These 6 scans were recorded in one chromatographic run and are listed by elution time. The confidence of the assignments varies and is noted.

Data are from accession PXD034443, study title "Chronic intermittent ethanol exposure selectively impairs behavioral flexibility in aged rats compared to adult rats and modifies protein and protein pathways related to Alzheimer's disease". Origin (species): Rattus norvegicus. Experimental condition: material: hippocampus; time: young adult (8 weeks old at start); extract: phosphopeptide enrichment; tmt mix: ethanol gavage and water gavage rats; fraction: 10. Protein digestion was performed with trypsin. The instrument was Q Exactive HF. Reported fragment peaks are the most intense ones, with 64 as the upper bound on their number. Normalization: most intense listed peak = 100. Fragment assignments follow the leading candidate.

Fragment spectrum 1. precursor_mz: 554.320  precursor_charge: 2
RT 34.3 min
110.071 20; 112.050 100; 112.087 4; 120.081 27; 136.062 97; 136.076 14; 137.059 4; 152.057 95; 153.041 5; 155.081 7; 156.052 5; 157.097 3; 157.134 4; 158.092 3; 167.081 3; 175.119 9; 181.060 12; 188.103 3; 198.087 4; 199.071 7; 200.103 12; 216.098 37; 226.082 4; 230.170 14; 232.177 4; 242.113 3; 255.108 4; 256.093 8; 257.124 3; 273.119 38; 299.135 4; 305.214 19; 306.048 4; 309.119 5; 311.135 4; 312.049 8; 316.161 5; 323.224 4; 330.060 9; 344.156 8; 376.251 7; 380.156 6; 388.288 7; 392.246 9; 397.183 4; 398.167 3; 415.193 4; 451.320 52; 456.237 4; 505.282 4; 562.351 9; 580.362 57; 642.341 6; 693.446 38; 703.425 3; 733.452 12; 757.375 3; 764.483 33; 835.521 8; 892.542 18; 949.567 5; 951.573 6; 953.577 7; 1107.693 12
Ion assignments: 188.103 (a2); 198.087 (b2-H2O); 199.071 (b2-NH3); 200.103 (internal GAA); 216.098 (b2); 255.108 (b3-H2O); 256.093 (b3-NH3); 257.124 (internal QGA); 273.119 (b3); 305.214 (cleaved tag); 316.161 (a4); 344.156 (b4); 397.183 (b5-H2O); 398.167 (b5-NH3); 415.193 (b5); 451.320 (y1); 562.351 (y2-H2O); 580.362 (y2); 693.446 (y3); 764.483 (y4); 835.521 (y5); 892.542 (y6)
Top hit: SQGAALEK[+304.2071], probability 0.99
PTMs: a TMTpro tag on K8; Source protein: Malate dehydrogenase, cytoplasmic (Mdh1, O88989); Protein's organism: Rattus norvegicus

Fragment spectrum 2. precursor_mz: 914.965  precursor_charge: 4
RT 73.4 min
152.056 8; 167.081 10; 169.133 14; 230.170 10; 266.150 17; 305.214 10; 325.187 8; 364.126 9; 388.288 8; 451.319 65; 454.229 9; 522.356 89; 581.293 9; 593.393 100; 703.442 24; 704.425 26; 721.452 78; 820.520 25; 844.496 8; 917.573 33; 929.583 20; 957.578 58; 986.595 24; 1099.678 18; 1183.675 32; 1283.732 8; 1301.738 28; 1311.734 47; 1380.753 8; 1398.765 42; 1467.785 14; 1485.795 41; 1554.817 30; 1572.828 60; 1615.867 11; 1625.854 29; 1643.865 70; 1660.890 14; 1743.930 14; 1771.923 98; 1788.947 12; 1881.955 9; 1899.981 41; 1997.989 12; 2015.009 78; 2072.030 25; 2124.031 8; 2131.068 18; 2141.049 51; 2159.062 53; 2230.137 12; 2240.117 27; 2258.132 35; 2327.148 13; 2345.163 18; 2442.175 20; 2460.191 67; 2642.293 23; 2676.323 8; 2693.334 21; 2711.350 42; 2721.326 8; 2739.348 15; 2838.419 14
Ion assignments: 305.214 (cleaved tag); 325.187 (internal PVQ); 364.126 (internal S[+79.9663]PV); 451.319 (y1); 522.356 (y2); 593.393 (y3); 703.442 (y4-H2O); 704.425 (y4-NH3); 721.452 (y4); 820.520 (y5); 844.496 (b5); 917.573 (y6); 929.583 (a6); 957.578 (b6); 986.595 (y7-H3PO4); 1099.678 (y8-H3PO4); 1183.675 (b8); 1283.732 (a9); 1301.738 (y10-H3PO4); 1311.734 (b9); 1380.753 (b10-H2O); 1398.765 (b10); 1467.785 (b11-H2O); 1485.795 (b11); 1554.817 (b12-H2O); 1572.828 (b12); 1615.867 (a13); 1625.854 (b13-H2O); 1643.865 (b13); 1743.930 (a14); 1771.923 (b14); 1899.981 (b15); 1997.989 (b16-NH3); 2015.009 (b16); 2072.030 (b17); 2131.068 (a18); 2141.049 (b18-H2O); 2159.062 (b18); 2230.137 (a19); 2240.117 (b19-H2O); 2258.132 (b19); 2327.148 (b20-H2O); 2345.163 (b20); 2442.175 (b21-H2O); 2460.191 (b21); 2642.293 (b23-H3PO4); 2739.348 (b24-H3PO4); 2838.419 (b25-H3PO4)
Top hit: [+304.2071]-ARPSQLPEQSSSAQQN[+0.9840]GSVSDIS[+79.9663]PVQAAK[+304.2071], probability 0.85
PTMs: a TMTpro tag on the N-terminus, deamidation on N16, phosphorylation on S23 and a TMTpro tag on K29

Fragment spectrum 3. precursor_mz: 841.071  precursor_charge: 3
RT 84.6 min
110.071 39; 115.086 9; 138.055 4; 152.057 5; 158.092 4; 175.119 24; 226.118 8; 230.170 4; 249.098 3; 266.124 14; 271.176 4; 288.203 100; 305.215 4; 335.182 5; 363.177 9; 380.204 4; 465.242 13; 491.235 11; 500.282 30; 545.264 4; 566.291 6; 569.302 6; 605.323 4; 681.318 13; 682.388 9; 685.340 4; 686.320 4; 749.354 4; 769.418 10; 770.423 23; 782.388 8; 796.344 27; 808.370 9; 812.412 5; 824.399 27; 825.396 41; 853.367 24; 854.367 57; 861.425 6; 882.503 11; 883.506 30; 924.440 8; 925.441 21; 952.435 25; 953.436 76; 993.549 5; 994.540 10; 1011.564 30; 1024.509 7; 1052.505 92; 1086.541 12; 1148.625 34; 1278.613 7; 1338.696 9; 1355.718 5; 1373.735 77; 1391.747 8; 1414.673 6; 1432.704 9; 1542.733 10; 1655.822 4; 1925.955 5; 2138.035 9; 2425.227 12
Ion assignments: 110.071 (immonium H); 158.092 (y1-NH3); 175.119 (y1); 271.176 (y2-NH3); 288.203 (y2); 305.215 (cleaved tag); 363.177 (internal PQH); 465.242 (b1); 491.235 (internal PQHQ); 500.282 (y4); 566.291 (b2); 569.302 (y5-H3PO4); 681.318 (b3); 682.388 (y6-H3PO4); 769.418 (y7-H3PO4); 796.344 (b4); 853.367 (b5); 882.503 (y8-H3PO4); 924.440 (a6); 952.435 (b6)
Top hit: [+304.2071]-C[+57.0215]TDN[+0.9840]GVVPQHQLSIS[+79.9663]PDIR, probability 0.90
PTMs: a TMTpro tag on the N-terminus, carbamidomethylation on C1, deamidation on N4 and phosphorylation on S15; Source protein: Adenylate cyclase type 9 (Adcy9, M0R5U4); Protein's organism: Rattus norvegicus

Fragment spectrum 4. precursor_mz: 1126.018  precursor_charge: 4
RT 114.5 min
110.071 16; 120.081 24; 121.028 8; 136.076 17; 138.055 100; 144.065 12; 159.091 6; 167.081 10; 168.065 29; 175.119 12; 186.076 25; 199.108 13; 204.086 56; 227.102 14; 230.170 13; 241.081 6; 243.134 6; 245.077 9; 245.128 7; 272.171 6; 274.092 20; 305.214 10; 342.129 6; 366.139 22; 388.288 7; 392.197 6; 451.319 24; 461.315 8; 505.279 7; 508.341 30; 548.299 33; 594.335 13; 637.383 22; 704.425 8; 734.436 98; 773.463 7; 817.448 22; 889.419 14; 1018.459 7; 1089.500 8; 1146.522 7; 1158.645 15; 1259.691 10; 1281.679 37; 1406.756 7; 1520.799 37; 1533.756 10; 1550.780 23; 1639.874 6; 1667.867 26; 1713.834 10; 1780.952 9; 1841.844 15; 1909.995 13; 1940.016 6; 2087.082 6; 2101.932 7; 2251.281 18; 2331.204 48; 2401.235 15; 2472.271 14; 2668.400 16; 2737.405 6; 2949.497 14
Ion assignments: 120.081 (immonium F); 305.214 (cleaved tag); 451.319 (y1); 461.315 (b1); 508.341 (y2); 637.383 (y3); 734.436 (y4); 817.448 (b5); 1158.645 (b8); 1259.691 (b9); 1406.756 (b10); 1520.799 (b11); 1639.874 (a12); 1667.867 (b12); 1780.952 (b13); 1909.995 (b14)
Top hit: [+304.2071]-RPSGDVLETFNFLENADDS[+79.9663]DEEENDMIEGIPEGK[+304.2071] as its M+1 isotope, probability 0.70; [+304.2071]-RPSGDVLETFNFLENADDS[+79.9663]DEEEN[+0.9840]DMIEGIPEGK[+304.2071], probability 0.10; [+304.2071]-RPSGDVLETFNFLEN[+0.9840]ADDS[+79.9663]DEEENDMIEGIPEGK[+304.2071], probability 0.10
Source protein: Striatin-3 (Strn3, P58405); Protein's organism: Rattus norvegicus

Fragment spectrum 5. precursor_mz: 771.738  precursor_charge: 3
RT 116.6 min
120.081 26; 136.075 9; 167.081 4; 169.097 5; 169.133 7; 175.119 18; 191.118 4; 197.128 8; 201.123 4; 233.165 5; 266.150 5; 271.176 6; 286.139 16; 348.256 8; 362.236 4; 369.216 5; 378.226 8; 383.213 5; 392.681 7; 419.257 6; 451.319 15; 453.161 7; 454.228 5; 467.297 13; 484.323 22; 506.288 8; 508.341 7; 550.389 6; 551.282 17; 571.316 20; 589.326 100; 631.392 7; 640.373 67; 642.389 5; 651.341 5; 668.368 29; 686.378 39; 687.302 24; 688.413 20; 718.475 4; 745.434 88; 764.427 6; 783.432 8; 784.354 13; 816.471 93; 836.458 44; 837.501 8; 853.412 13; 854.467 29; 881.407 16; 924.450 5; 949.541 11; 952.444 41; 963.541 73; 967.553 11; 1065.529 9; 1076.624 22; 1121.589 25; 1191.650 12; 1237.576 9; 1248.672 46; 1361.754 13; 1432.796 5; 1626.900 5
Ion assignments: 120.081 (immonium F); 169.097 (internal PA); 169.133 (internal PV-CO); 175.119 (y1); 197.128 (internal PV); 266.150 (internal PPA); 271.176 (y2-NH3); 286.139 (internal LGD); 362.236 (b1); 419.257 (b2); 454.228 (internal PALGD); 467.297 (y4-NH3); 484.323 (y4); 506.288 (b3); 551.282 (internal PPALGD); 589.326 (b4-H3PO4); 631.392 (y5); 686.378 (b5-H3PO4); 687.302 (b4); 688.413 (y6); 745.434 (y7); 783.432 (b6-H3PO4); 784.354 (b5); 816.471 (y8); 853.412 (a6); 854.467 (b7-H3PO4); 881.407 (b6); 924.450 (a7); 952.444 (b7); 963.541 (y9); 967.553 (b8-H3PO4); 1065.529 (b8); 1076.624 (y10); 1191.650 (y11); 1237.576 (b10); 1248.672 (y12); 1361.754 (y13); 1432.796 (y14); 1626.900 (y16)
Top hit: [+304.2071]-GGST[+79.9663]PPALGDLFAGGFPVLR, probability 0.95; [+304.2071]-GGS[+79.9663]TPPALGDLFAGGFPVLR, probability 0.05
PTMs: a TMTpro tag on the N-terminus and phosphorylation on T4; Source protein: WAS/WASL-interacting protein family member 3 (Wipf3, Q9Z0G8); Protein's organism: Rattus norvegicus

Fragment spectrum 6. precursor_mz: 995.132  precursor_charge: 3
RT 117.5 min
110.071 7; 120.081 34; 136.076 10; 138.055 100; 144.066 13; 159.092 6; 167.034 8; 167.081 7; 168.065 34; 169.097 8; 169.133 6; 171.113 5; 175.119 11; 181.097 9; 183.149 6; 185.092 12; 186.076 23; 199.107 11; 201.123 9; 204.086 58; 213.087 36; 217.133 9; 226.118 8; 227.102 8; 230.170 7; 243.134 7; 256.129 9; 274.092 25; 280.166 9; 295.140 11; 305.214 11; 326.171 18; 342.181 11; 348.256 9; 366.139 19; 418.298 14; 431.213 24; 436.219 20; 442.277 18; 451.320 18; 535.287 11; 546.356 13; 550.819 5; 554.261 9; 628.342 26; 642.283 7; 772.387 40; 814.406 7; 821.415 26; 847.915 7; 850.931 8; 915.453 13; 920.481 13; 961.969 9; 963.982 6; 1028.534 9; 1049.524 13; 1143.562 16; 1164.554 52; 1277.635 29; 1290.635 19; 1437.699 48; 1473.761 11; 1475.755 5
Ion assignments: 120.081 (immonium F); 201.123 (y2-H2O); 305.214 (cleaved tag); 326.171 (internal PDL); 342.181 (internal PPF); 418.298 (b1); 431.213 (y4); 546.356 (b2); 554.261 (internal PPFPD); 772.387 (y7); 821.415 (b4); 920.481 (b5); 1049.524 (b6); 1164.554 (b7); 1277.635 (b8); 1473.761 (b10-H3PO4)
Top hit: [+304.2071]-LQC[+57.0215]DVEDIIT[+79.9663]PEPETSPPFPDLS, probability 0.50; [+304.2071]-LQC[+57.0215]DVEDIITPEPETS[+79.9663]PPFPDLS, probability 0.35
Source protein: Syntaxin binding protein 5L (Stxbp5l, D3ZU84); Protein's organism: Rattus norvegicus